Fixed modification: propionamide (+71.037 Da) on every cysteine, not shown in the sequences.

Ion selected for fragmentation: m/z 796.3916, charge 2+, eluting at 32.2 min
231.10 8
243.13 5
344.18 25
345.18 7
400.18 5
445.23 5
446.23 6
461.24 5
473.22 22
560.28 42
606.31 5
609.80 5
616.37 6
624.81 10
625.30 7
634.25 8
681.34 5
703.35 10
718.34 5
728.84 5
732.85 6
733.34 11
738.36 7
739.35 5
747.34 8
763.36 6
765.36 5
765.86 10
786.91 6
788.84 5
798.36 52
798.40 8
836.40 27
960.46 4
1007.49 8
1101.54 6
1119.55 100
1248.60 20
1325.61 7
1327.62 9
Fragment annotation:
ion	m/z
y5	606.31
y7 +ET	836.40
y10 +PSV	1119.55
y10²⁺	560.28
y11 +E	1248.60
y11²⁺	624.81
y12²⁺ +I	681.34
b3 +TEI	344.18
b4 +E	473.22
y10-H2O	1101.54
b7-H2O	738.36
a4	445.23
int EI	243.13
Top hit: TEIEPSVETTTQEK 0.90
Mods: none
Formula: C66H110N16O29
Mass error: +3.9 ppm
Explained intensity: 55%
Cleavages seen: 5 of 13
From protein: Reticulon-1 (RTN1, Q16799)
Position in protein: 286-299
Protein's organism: Homo sapiens
Measured neutral mass: 1590.769 Da

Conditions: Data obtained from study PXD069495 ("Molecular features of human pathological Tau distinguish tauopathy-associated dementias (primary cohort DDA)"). The biological material was derived from Homo sapiens. The sample: material: cerebral cortex; clinical group: chronic traumatic encephalopathy; extract: sarkosyl-insoluble fraction. Enzymatic digestion was performed using trypsin. What were the spectra measured on? timsTOF Pro.